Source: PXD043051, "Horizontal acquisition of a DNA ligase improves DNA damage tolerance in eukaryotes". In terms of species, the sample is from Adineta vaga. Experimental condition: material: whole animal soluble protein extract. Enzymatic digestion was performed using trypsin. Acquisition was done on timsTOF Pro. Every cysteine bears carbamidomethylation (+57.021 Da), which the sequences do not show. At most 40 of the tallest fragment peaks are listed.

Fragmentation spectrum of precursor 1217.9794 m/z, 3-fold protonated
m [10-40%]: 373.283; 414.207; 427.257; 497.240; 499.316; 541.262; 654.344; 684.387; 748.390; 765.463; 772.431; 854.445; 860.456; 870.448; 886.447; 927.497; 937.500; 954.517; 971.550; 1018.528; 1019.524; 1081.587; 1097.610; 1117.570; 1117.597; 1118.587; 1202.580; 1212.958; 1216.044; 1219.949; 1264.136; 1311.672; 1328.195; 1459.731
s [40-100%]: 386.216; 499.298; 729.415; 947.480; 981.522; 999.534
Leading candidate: LTDAGTLVDIPGLNDLMLVQINDIVASMMVLPNR
Certainty: 0.90
Mods: none; Molecular formula: C159H271N41O50S3; Precursor error: +2.1 ppm; Backbone bonds with an ion: 10 of 33; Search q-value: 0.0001; Observed mass: 3650.916 Da; Stretches of unproven order: L1-D9, P11-I21, N22-I24, M29-V30, P32-R34
Labelled peaks: 386.216 is y3, 499.298 is y4, 729.415 is y6, 860.456 is y7, 947.480 is y8, 1018.528 is y9, 1117.597 is y10, 1459.731 is y13, 886.447 is b9, 999.534 is b10, 541.262 is b6-18, 654.344 is b7-18, 981.522 is b10-18, 497.240 is internal PGLND, 1019.524 is y9 iso1